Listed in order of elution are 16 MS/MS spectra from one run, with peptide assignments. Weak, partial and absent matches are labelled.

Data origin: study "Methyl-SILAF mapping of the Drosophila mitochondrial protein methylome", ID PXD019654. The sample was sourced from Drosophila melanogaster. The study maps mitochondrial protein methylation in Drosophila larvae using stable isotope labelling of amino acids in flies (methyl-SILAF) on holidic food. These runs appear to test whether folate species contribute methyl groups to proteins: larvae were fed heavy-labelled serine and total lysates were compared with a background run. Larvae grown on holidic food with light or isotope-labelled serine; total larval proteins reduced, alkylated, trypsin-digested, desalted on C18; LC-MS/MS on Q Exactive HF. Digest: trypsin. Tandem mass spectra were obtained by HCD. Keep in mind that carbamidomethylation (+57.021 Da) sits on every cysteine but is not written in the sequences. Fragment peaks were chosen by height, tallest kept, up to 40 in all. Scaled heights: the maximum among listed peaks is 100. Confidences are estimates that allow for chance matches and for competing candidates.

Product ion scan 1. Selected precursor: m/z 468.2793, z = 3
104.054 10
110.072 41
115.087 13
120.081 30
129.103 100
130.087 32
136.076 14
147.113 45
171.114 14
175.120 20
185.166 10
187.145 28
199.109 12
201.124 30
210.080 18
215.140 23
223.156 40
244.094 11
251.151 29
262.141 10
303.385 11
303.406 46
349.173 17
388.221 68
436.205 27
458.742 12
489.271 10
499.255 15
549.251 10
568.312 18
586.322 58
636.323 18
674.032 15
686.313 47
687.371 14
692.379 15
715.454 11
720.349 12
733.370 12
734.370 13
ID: KKITPFTPTPGSK as its M+1 isotope
Confidence: secure
PTMs: none | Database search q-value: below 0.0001 | Observed mass: 1401.816 Da (M+1 peak) | Residues the ladder does not order: I3-F6, P10-S12
Fragment assignments: 120.081 = immonium F, 129.103 = b2²⁺, 130.087 = y1-NH3, 147.113 = y1, 388.221 = y4, 489.271 = y5, 568.312 = y6-H2O, 586.322 = y6, 687.371 = y7, 715.454 = b6

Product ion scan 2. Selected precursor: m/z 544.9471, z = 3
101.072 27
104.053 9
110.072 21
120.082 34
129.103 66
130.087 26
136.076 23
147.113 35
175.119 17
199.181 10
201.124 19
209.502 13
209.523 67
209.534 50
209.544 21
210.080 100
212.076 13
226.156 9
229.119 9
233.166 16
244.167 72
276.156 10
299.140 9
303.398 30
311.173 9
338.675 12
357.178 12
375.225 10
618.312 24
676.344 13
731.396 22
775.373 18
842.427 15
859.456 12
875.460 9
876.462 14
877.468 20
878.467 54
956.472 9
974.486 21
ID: KMQEVLQHQDFTK as its M+1 isotope
Confidence: uncertain
Observed mass: 1631.819 Da (M+1 peak)
Fragment assignments: 101.072 = immonium Q, 104.053 = immonium M, 110.072 = immonium H, 120.082 = immonium F, 129.103 = y1-H2O, 130.087 = y1-NH3, 147.113 = y1, 775.373 = y6

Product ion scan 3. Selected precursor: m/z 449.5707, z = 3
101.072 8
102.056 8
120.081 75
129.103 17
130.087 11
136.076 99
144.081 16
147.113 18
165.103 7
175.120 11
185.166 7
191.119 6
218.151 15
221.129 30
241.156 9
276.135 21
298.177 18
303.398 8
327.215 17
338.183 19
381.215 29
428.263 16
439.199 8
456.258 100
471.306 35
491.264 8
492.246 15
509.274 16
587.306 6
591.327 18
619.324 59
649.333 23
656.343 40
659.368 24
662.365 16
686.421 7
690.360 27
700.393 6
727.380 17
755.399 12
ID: RVAEYAFQYAK as its M+1 isotope
Confidence: secure
PTMs: none | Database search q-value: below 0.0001 | Observed mass: 1345.690 Da (M+1 peak) | Residues the ladder does not order: R1-A3
Fragment assignments: 101.072 = immonium Q, 102.056 = immonium E, 120.081 = immonium F, 129.103 = y1-H2O, 130.087 = y1-NH3, 136.076 = immonium Y, 147.113 = y1, 218.151 = y2, 276.135 = int. FQ, 327.215 = b3, 381.215 = y3, 428.263 = a4, 439.199 = int. FQY, 456.258 = b4, 491.264 = y4-H2O, 492.246 = y4-NH3, 509.274 = y4, 591.327 = a5, 619.324 = b5, 656.343 = y5, 662.365 = a6, 690.360 = b6, 727.380 = y6

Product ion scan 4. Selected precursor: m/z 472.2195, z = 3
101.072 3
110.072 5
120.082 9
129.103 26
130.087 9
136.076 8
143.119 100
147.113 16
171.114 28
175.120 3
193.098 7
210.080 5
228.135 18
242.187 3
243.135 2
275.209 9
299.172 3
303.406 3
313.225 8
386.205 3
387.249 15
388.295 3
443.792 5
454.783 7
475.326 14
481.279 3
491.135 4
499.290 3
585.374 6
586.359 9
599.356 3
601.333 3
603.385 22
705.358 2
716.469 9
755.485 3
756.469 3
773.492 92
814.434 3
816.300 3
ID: none found
Observed mass: 1413.637 Da

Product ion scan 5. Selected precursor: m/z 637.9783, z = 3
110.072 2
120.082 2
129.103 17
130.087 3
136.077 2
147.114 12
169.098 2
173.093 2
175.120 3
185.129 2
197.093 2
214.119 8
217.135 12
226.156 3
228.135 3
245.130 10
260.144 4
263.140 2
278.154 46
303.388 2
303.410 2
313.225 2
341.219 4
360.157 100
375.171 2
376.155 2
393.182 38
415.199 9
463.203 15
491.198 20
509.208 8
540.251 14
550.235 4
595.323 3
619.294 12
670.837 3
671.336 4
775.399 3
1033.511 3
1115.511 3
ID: VNIDEPKYDQNSYLGR as its M+1 isotope
Confidence: outside chance
Other possibilities: VNIDEPKYDQN[Deamidated]SYLGR (outside chance)
Observed mass: 1910.913 Da (M+1 peak)
Fragment assignments (first sequence): 136.077 = immonium Y, 175.120 = y1, 197.093 = b2-NH3, 214.119 = b2, 595.323 = y5, 670.837 = y11²⁺, 671.336 = y11²⁺+i, 1115.511 = y9

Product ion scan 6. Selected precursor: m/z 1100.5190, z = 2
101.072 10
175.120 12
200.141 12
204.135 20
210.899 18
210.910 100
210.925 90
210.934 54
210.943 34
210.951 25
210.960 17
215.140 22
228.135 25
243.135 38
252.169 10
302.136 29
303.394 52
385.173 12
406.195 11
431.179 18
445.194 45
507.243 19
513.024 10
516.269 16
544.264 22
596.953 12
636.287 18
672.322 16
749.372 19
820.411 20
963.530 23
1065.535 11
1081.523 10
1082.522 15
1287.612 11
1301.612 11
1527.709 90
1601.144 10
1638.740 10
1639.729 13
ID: LESDVQPEGYNFALETSDGK as its M+1 isotope
Confidence: secure
PTMs: none | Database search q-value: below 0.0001 | Observed mass: 2199.023 Da (M+1 peak) | Residues the ladder does not order: L1-E2, S3-D4, P7-E8, G9-Y10, N11-F12, S17-D18, G19-K20
Fragment assignments: 101.072 = immonium Q, 204.135 = y2, 215.140 = a2, 243.135 = b2, 302.136 = y3-NH3, 406.195 = y4, 431.179 = int. ESDV, 445.194 = b4, 507.243 = y5, 516.269 = a5, 544.264 = b5, 636.287 = y6, 672.322 = b6, 749.372 = y7, 820.411 = y8, 1081.523 = y10, 1082.522 = y10+i, 1301.612 = y12, 1527.709 = y14, 1638.740 = y15-NH3

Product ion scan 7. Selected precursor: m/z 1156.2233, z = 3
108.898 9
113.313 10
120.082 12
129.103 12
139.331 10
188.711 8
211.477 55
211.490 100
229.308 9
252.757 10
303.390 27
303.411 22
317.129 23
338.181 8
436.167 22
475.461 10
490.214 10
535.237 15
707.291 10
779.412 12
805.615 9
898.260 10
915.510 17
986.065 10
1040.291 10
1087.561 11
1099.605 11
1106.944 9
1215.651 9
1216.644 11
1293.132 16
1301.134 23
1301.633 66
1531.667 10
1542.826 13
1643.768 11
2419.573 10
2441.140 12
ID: VGCFALSEPGN[Deamidated]GSDAGAASTIATDKGDHFVLNGTK as its M+1 isotope
Confidence: uncertain
Other possibilities: VGCFALSEPGNGSDAGAASTIATDKGDHFVLNGTK as its M+2 isotope (outside chance)
The extra dalton could be deamidation or an isotope peak.
Observed mass: 3465.648 Da (M+1 peak)
Fragment assignments (first sequence): 120.082 = immonium F, 129.103 = a2, 317.129 = b3, 436.167 = int. GCFA, 535.237 = b5, 915.510 = y8, 1087.561 = y10, 1215.651 = y11, 1301.633 = y27²⁺

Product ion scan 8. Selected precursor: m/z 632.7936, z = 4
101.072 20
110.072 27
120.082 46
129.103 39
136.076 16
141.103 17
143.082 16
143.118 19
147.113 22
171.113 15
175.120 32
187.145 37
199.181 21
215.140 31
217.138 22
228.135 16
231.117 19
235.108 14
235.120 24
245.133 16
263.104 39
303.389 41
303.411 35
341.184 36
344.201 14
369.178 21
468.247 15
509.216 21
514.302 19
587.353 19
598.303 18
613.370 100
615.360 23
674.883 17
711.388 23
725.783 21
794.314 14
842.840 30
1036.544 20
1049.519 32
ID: QSGLVMLLPHGMEGM[Oxidation]GPEHSSCR as its M+2 isotope
Confidence: uncertain
Other possibilities: QSGLVMLLPHGM[Oxidation]EGMGPEHSSCR as its M+2 isotope (outside chance)
Localization is not certain.
Observed mass: 2527.145 Da (M+2 peak)
Fragment assignments (first sequence): 101.072 = a1, 110.072 = immonium H, 175.120 = y1, 344.201 = int. LVM, 369.178 = b4-NH3, 468.247 = b5-NH3, 509.216 = y4, 598.303 = b6-H2O, 711.388 = b7-H2O, 725.783 = y13²⁺, 794.314 = y14²⁺, 842.840 = y15²⁺

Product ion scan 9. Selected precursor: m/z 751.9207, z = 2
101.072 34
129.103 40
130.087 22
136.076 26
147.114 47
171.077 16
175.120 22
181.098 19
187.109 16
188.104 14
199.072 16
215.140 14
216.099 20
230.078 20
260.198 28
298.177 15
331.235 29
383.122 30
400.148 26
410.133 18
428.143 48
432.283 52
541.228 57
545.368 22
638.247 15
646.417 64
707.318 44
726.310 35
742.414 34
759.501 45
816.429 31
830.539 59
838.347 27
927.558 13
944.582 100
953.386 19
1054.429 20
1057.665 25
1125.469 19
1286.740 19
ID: QSDNLNALTITAIK as its M+1 isotope
Confidence: secure
PTMs: none | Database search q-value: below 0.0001 | Observed mass: 1501.827 Da (M+1 peak) | Residues the ladder does not order: Q1-S2, D3-N4
Fragment assignments: 101.072 = a1, 129.103 = y1-H2O, 130.087 = y1-NH3, 147.114 = y1, 188.104 = a2, 199.072 = b2-NH3, 215.140 = int. LT, 216.099 = b2, 230.078 = int. DN, 260.198 = y2, 331.235 = y3, 428.143 = b4-NH3, 432.283 = y4, 541.228 = b5-NH3, 545.368 = y5, 646.417 = y6, 726.310 = b7-NH3, 742.414 = parent-H2O²⁺, 759.501 = y7, 830.539 = y8, 927.558 = y9-NH3, 944.582 = y9, 1057.665 = y10, 1286.740 = y12

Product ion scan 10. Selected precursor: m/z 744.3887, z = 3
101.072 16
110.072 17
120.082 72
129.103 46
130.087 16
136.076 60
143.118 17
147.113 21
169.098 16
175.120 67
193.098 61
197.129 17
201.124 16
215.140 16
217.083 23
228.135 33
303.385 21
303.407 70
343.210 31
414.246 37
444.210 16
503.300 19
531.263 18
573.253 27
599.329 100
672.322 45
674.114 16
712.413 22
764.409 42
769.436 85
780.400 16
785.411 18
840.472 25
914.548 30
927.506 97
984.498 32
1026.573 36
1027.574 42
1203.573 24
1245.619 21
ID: TDVQEVIM[Oxidation]GNVVSAGLGQAPAR as its M+3 isotope
Confidence: probable
Other possibilities: TDVQEVIM[Oxidation]GN[Deamidated]VVSAGLGQAPAR as its M+2 isotope (outside chance)
The extra dalton could be deamidation or an isotope peak.
PTMs: oxidation on M8 | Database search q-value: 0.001 | Observed mass: 2230.144 Da (M+3 peak) | Residues the ladder does not order: T1-D2, V3-Q4, M8-V11, G17-Q18, P20-A21
Fragment assignments (first sequence): 101.072 = immonium Q, 169.098 = int. AP, 175.120 = y1, 217.083 = b2, 228.135 = int. VQ, 343.210 = y3, 414.246 = y4, 444.210 = b4, 573.253 = b5, 599.329 = y6, 672.322 = b6, 712.413 = y7, 769.436 = y8, 785.411 = b7, 840.472 = y9, 927.506 = y10, 1026.573 = y11, 1027.574 = y11+i

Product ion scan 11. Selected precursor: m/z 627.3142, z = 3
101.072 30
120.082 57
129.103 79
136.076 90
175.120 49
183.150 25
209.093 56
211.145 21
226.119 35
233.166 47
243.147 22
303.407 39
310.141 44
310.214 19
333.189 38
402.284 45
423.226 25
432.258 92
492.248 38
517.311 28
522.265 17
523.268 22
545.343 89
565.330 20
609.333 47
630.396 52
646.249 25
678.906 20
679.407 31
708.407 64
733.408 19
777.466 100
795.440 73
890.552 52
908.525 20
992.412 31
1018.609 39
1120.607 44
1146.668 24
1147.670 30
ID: AANN[Deamidated]GAYPPDLSYIVSAR
Confidence: favoured
Other possibilities: AAN[Deamidated]NGAYPPDLSYIVSAR (outside chance)
Localization is not certain.
Observed mass: 1878.921 Da
Fragment assignments (first sequence): 136.076 = immonium Y, 175.120 = y1, 310.141 = int. PPD, 333.189 = y3, 423.226 = int. PPDL, 432.258 = y4, 545.343 = y5, 609.333 = y11²⁺, 646.249 = b7-NH3, 708.407 = y6, 795.440 = y7, 908.525 = y8, 1120.607 = y10

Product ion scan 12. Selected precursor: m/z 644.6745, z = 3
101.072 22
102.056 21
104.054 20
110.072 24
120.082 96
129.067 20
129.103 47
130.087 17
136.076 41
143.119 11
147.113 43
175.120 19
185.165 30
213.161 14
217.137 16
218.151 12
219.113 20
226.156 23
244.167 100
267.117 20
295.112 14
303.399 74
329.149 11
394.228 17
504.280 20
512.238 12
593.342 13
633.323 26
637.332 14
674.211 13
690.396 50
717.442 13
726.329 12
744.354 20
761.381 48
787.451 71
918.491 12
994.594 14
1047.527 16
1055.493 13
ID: LVTEAEQIEMPPVTFAR as its M+1 isotope
Confidence: probable
PTMs: none | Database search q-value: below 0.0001 | Observed mass: 1931.002 Da (M+1 peak) | Residues the ladder does not order: L1-V2, T3-I8, V13-A16
Fragment assignments: 101.072 = immonium Q, 102.056 = immonium E, 104.054 = immonium M, 120.082 = immonium F, 175.120 = y1, 185.165 = a2, 213.161 = b2, 329.149 = int. AEQ, 394.228 = y7²⁺, 593.342 = y5, 690.396 = y6, 787.451 = y7, 918.491 = y8, 1047.527 = y9

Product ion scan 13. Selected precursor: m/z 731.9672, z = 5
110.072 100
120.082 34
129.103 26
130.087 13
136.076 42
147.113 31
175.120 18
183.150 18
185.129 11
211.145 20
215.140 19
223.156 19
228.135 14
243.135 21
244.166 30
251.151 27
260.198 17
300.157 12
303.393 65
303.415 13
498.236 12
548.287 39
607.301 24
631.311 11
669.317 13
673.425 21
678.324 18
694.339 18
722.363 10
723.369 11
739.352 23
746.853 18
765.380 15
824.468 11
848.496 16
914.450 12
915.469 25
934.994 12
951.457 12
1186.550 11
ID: HLNEGDRIDFGTHVIDALATPGHTNGCMTYVIK as its M+3 isotope
Confidence: probable
PTMs: only the fixed ones | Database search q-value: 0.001 | Observed mass: 3654.800 Da (M+3 peak) | Residues the ladder does not order: H1-L2, N3-T12, V14-D16, A17-T20, P21-G26, C27-V31
Fragment assignments: 110.072 = immonium H, 120.082 = immonium F, 129.103 = y1-H2O, 130.087 = y1-NH3, 136.076 = immonium Y, 147.113 = y1, 185.129 = int. AL, 223.156 = a2, 228.135 = int. LN, 251.151 = b2, 260.198 = y2, 300.157 = int. IDA, 498.236 = b13³⁺, 607.301 = b16³⁺, 669.317 = b12-H2O²⁺, 678.324 = b12²⁺, 739.352 = y13²⁺, 746.853 = b13²⁺, 914.450 = y7

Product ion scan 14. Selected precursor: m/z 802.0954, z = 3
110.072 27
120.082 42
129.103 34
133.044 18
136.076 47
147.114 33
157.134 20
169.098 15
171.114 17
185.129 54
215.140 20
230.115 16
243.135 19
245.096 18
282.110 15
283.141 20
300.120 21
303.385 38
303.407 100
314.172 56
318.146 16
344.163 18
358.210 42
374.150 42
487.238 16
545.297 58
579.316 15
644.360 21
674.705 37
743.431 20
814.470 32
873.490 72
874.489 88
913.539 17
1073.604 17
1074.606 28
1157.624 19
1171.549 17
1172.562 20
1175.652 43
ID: VNCILPGYIDTPM[Oxidation]VAVVPDSVK as its M+1 isotope
Confidence: probable
PTMs: oxidation on M13 | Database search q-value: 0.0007 | Observed mass: 2403.264 Da (M+1 peak) | Residues the ladder does not order: V1-C3, L5-T11, P12-M13, P18-V21
Fragment assignments: 129.103 = y1-H2O, 133.044 = immonium C(cam), 136.076 = immonium Y, 147.114 = y1, 282.110 = int. PDS-H2O, 300.120 = int. PDS, 314.172 = y6-NH3²⁺, 318.146 = int. PGY, 344.163 = int. PM[Oxidation]V, 374.150 = b3, 487.238 = b4, 545.297 = y5, 579.316 = y11²⁺, 644.360 = y6, 743.431 = y7, 814.470 = y8, 913.539 = y9, 1157.624 = y11

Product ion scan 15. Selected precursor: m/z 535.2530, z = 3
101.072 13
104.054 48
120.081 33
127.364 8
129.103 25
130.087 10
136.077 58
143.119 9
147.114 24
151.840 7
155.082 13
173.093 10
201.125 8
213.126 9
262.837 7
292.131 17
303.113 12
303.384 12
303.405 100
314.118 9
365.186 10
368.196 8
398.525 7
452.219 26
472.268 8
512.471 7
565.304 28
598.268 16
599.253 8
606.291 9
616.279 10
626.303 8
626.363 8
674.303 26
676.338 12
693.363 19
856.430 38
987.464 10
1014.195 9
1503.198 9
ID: EAMGNIMYQLSSMK as its M+1 isotope
Confidence: secure
PTMs: none | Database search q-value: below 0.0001 | Observed mass: 1602.737 Da (M+1 peak) | Residues the ladder does not order: E1-I6, S12-M13
Fragment assignments: 101.072 = immonium Q, 104.054 = immonium M, 129.103 = y1-H2O, 130.087 = y1-NH3, 136.077 = immonium Y, 147.114 = y1, 173.093 = a2, 201.125 = int. LS, 292.131 = int. YQ, 303.113 = int. MGN, 314.118 = b3-H2O, 365.186 = y3, 452.219 = y4, 565.304 = y5, 598.268 = b6-H2O, 599.253 = b6-NH3, 616.279 = b6, 676.338 = y6-NH3, 693.363 = y6, 856.430 = y7, 987.464 = y8

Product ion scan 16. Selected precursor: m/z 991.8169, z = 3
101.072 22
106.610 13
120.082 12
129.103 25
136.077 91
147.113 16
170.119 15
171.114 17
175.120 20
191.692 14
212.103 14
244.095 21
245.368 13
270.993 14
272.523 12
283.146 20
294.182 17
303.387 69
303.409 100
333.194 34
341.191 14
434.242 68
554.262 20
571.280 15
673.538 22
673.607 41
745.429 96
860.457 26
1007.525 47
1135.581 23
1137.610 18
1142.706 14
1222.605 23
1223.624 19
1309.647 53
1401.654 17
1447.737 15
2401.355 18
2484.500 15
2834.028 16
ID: ATGVGNAAMGASGINEYVSSQFDPTITWK as its M+1 isotope
Confidence: probable
PTMs: none | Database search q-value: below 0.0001 | Observed mass: 2972.429 Da (M+1 peak) | Residues the ladder does not order: A1-A7, A8-E16, Y17-V18, P24-I26
Fragment assignments: 101.072 = immonium Q, 120.082 = immonium F, 129.103 = y1-H2O, 136.077 = immonium Y, 147.113 = y1, 171.114 = int. GI, 212.103 = b3-H2O, 244.095 = int. NE, 333.194 = y2, 434.242 = y3, 554.262 = b7-NH3, 571.280 = b7, 745.429 = y6, 860.457 = y7, 1007.525 = y8, 1135.581 = y9, 1222.605 = y10, 1309.647 = y11, 1401.654 = b16